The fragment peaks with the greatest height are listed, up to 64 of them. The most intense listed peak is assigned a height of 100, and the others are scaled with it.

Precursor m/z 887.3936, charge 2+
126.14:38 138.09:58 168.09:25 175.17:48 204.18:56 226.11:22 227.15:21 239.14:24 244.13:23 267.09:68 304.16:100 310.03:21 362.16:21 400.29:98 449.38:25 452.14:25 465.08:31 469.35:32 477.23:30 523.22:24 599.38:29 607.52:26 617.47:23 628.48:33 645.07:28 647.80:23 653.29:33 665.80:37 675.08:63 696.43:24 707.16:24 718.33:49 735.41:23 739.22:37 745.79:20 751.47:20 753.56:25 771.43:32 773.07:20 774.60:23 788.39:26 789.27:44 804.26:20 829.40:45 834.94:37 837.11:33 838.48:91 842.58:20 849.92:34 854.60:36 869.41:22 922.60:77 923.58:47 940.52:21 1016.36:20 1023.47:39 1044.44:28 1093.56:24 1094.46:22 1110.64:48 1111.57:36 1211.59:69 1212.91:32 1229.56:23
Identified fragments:
175.17 → y1
400.29 → y3
837.11 → y14 2+
465.08 → b4
653.29 → b6
1093.56 → b10
469.35 → y4-H3PO4
696.43 → y6-H3PO4
922.60 → y8-H3PO4
1023.47 → y9-H3PO4
1110.64 → y10-H3PO4
1211.59 → y11-H3PO4
675.08 → y12-H3PO4 2+
310.03 → b3-H2O
751.47 → b14-H3PO4 2+
838.48 → p-H3PO4 2+
1111.57 → y10-H3PO4 13C
Hits:
- TPEHTSTPELNS(ph)PQR	0.95
Mods: phosphorylation on S12
Elemental formula: C70H113N22O30P
Matched intensity: 35%
Bond coverage: 6 of 14
Source protein: WD repeat and coiled-coil-containing protein (Wdcp, Q6NV72)
Species: Mus musculus
Residues whose order the peaks leave open: P2-H4, T5-S6, T7-L10, N11-S12, P13-Q14

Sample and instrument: The sample was sourced from Mus musculus. The data come from Orbitrap Fusion Lumos. Expect fragment mass errors of up to 0.5 m/z.